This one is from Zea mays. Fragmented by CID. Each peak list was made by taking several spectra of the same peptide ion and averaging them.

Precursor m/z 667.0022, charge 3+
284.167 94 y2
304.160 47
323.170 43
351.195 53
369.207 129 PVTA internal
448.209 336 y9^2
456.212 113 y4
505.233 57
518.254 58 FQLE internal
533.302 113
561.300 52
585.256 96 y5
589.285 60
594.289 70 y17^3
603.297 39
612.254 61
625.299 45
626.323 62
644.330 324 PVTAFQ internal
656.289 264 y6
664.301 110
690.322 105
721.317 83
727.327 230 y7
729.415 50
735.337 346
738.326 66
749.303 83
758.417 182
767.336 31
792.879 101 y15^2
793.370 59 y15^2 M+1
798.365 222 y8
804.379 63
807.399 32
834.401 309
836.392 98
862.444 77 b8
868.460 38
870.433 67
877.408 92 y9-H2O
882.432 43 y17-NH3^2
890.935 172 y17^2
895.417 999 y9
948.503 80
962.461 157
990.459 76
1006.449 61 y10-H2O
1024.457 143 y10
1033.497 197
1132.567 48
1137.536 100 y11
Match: AFPVTAFQLEPAAAEGDHK (99%)
Monoisotopic mass: 1997.9847 Da
Explained intensity: 57%